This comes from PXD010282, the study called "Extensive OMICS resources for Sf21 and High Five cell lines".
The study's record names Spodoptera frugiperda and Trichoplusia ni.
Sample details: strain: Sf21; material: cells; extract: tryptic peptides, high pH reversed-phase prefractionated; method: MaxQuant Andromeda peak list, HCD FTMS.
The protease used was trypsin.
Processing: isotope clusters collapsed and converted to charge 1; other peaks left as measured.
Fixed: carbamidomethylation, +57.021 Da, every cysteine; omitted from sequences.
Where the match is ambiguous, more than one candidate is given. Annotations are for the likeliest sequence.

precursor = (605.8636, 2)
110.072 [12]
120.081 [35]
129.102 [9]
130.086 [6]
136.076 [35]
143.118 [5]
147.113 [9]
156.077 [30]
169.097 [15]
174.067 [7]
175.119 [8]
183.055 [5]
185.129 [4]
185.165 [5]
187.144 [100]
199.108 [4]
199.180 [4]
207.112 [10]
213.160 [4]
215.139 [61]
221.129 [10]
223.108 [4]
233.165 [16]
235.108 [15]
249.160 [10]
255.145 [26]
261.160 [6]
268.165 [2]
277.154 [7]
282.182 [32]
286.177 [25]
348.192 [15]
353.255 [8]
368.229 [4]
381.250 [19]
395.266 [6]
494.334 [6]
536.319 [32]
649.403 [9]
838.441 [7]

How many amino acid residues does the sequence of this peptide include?
11 residues.

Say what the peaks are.
110.07 is immonium H, 136.08 is immonium Y, 156.08 is y1, 169.10 is int(PA), 185.13 is int(LA), 185.17 is int(IV-CO), 187.14 is a2, 207.11 is int(AY-CO), 213.16 is int(IV), 215.14 is b2, 235.11 is int(AY), 249.16 is int(YI-CO), 255.15 is y2, 268.17 is b3-H2O, 277.15 is int(YI), 282.18 is int(LPA), 286.18 is b3, 348.19 is int(LAY), 368.23 is y3, 381.25 is int(PAIV), 395.27 is int(ILPA), 536.32 is y5, 649.40 is y6

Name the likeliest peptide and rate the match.
TLAYILPAIVH
Confidence: 0.99

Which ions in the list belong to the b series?
b2 and b3.